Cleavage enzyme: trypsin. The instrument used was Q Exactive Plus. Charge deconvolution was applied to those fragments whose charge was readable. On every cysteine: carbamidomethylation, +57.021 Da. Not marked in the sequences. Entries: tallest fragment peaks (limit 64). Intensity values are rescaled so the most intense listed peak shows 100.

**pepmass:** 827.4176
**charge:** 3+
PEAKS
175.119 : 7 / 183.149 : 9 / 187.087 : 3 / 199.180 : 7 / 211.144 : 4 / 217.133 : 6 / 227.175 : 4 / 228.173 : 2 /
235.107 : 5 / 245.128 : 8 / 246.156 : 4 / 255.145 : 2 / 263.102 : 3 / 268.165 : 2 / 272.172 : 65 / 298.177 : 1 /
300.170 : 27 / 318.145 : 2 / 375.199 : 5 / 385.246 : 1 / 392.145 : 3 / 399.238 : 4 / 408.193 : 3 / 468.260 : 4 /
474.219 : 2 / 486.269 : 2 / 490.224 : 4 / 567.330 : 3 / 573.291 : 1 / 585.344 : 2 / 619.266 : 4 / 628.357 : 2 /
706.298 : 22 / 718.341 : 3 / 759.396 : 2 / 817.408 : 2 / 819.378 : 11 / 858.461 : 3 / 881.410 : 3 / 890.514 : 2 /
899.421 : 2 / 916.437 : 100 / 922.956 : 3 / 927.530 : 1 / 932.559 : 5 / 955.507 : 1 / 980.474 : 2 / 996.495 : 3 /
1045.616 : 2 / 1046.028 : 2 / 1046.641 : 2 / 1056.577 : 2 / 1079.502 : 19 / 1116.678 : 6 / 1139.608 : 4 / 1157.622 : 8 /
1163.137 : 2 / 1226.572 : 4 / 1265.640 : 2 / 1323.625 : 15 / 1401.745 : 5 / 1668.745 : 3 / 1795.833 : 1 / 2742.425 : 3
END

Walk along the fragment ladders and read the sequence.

Precursor at m/z 827.4176 and 3+, hence neutral mass 2479.231 Da.

y ions, from the C-terminus, starting at water plus a proton (19.018):
y1 175.119: +156.101 = R
y2 246.156: +71.037 = A
y3 375.199: +129.043 = E
y4 490.224: +115.025 = D
y5 619.266: +129.042 = E
y6 706.298: +87.032 = S
y7 819.378: +113.080 = L/I
y8 916.437: +97.059 = P
y9 1079.502: +163.065 = Y
y10 1226.572: +147.070 = F
y11 1323.625: +97.053 = P
y 1668.745: +345.120 = an unassigned stretch
Spacing between the final y ion and MH+: 811.49 = an unassigned stretch

Reading the b ions from the N-terminus, with a proton (1.007) as the start:
b2 300.170: +299.163 = a gap that could be L/I + W
b3 399.238: +99.068 = V
b4 486.269: +87.031 = S
b5 585.344: +99.075 = V
b 927.530: +342.186 = a gap that could be R + W
b 1056.577: +129.047 = E
b 1157.622: +101.045 = T
b 1401.745: +244.123 = a gap that could be F + P, or L/I + M

The complement of y 1668.745 lies 227.16 from b 585.344: a gap that could be A + R, or K + V
The complement of y 1668.745 lies 115.03 from b 927.530: D

Reading, N- to C-terminus: <299.163>VSV<227.16>DETPFYPLSEDEAR (unresolved stretches are given as masses). Leu and Ile weigh the same, so both are written L.

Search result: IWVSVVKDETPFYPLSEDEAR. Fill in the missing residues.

IW weighs 299.163, for the gap of 299.163.
VK weighs 227.163, for the gap of 227.16.
The peptide's calculated mass is 2479.227 Da.

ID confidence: 99%
Annotation:
* 175.12 = y1
* 183.15 = internal-PL-CO
* 211.14 = internal-PL
* 217.13 = internal-PF-CO
* 245.13 = internal-PF
* 246.16 = y2
* 272.17 = a2
* 298.18 = internal-PLS
* 300.17 = b2
* 375.20 = y3
* 385.25 = internal-VSVV
* 399.24 = b3
* 408.19 = internal-PFY
* 468.26 = b4-H2O
* 474.22 = internal-KDET
* 486.27 = b4
* 490.22 = y4
* 567.33 = b5-H2O
* 585.34 = b5
* 619.27 = y5
* 706.30 = y6
* 819.38 = y7
* 899.42 = y8-NH3
* 916.44 = y8
* 927.53 = b8
* 1056.58 = b9
* 1079.50 = y9
* 1139.61 = b10-H2O
* 1157.62 = b10
* 1226.57 = y10
* 1323.63 = y11
* 1401.75 = b12
* 1668.75 = y14